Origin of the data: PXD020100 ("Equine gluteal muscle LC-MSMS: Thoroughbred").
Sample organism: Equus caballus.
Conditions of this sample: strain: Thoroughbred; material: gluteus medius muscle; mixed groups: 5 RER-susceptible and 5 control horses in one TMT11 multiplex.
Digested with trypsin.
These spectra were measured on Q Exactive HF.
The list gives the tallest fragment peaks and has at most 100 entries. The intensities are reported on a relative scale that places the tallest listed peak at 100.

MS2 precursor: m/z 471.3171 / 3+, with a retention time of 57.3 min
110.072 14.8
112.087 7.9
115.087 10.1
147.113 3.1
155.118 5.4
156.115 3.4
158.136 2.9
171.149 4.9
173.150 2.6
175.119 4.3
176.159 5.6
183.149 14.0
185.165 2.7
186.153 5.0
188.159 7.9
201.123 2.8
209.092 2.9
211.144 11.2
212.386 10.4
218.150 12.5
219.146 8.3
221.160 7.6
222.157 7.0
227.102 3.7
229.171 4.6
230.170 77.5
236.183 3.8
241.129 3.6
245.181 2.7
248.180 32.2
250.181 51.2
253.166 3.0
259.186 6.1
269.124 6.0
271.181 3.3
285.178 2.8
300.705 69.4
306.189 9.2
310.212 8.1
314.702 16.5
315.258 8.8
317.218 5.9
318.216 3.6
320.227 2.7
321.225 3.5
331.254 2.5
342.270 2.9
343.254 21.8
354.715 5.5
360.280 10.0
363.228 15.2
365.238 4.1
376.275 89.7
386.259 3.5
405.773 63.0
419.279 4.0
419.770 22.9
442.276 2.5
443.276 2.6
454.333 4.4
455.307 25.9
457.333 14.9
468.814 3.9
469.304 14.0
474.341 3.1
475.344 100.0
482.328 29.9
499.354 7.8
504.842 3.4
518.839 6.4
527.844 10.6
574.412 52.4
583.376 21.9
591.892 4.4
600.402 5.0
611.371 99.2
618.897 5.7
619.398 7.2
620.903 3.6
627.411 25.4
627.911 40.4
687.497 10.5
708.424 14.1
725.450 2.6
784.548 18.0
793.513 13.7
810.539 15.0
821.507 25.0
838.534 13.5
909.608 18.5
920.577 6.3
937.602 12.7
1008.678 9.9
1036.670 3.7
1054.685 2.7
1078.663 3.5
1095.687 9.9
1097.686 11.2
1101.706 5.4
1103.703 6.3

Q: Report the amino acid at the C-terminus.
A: K = lysine.

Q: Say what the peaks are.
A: y1+ +K[TMT6plex] 376.275; y2+ +V 475.344; y3+ +V 574.412; y4+ +L 687.497; y5+ +P 784.548; b1+ +[TMT6plex]-L 343.254; b2+ +R 499.354; b2++ 250.181; b3++ +E 314.702; b4+ +P 725.450; b4++ 363.228; b5+ +L 838.534; b5++ 419.770; b6+ +V 937.602; b6++ 469.304; b7+ +V 1036.670; b7++ 518.839; y2-H2O+ 457.333; b2-NH3+ 482.328; b3-NH3+ 611.371; b3-NH3++ 306.189; b4-NH3+ 708.424; b4-NH3++ 354.715; b5-NH3+ 821.507; b6-NH3+ 920.577; a1+ 315.258; a3+ 600.402; a5+ 810.539; a6+ 909.608; a7+ 1008.678; internal PL-CO 183.149; internal EP-H2O 209.092; internal PL 211.144; internal EP 227.102; internal PLV 310.212; immonium R-NH3 112.087; tag ion 230.170

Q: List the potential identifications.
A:
* [TMT6plex]-LREPLVVK[TMT6plex] 99%

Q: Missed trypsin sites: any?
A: 1 altogether: after R2.

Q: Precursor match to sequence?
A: Calculated m/z: 471.3182; error: -2.4 ppm.

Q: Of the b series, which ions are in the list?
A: b1, b2, b3, b4, b5, b6 and b7.

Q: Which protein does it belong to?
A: Immunoglobulin-like and fibronectin type III domain-containing protein 1 (A0A3Q2HDI2), residues 1948 to 1955 (shared; other genes: 2).